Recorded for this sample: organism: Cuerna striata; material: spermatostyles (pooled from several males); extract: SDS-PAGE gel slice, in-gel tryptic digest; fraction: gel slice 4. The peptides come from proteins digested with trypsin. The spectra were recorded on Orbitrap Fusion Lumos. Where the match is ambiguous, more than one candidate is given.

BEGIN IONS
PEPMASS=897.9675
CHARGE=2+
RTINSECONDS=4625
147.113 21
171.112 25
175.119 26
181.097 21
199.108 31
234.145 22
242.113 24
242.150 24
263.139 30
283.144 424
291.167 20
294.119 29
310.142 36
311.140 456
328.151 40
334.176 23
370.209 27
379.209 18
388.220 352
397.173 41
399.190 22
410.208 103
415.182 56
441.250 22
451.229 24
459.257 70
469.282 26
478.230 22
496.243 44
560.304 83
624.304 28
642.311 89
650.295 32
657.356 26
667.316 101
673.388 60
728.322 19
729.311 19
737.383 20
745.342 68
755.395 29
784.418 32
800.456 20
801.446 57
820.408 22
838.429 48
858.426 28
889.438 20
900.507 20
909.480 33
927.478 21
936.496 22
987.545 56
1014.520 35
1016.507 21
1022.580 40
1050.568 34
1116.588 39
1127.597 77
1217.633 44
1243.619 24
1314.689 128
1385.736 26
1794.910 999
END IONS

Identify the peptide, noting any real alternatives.
FYVAPTESVQITAPGSK
Confidence in the match: near certain, 99%

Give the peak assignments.
147.113 [y1] | 171.112 [int(VA)] | 181.097 [int(PT-H2O)] | 199.108 [int(PT)] | 234.145 [y2] | 242.113 [int(PGS)] | 242.150 [int(QI)] | 263.139 [int(YV)] | 283.144 [a2] | 291.167 [y3] | 310.142 [int(PTE-H2O)] | 311.140 [b2] | 328.151 [int(PTE)] | 334.176 [int(YVA)] | 370.209 [y4-H2O] | 388.220 [y4] | 399.190 [int(APTE)] | 410.208 [b3] | 415.182 [int(PTES)] | 441.250 [y5-H2O] | 459.257 [y5] | 560.304 [y6] | 642.311 [int(PTESVQ)] | 673.388 [y7] | 784.418 [y8-NH3] | 801.446 [y8] | 900.507 [y9] | 987.545 [y10] | 1116.588 [y11] | 1217.633 [y12] | 1314.689 [y13] | 1385.736 [y14]

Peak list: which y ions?
y1, y2, y3, y4, y5, y6, y7, y8, y9, y10, y11, y12, y13 and y14.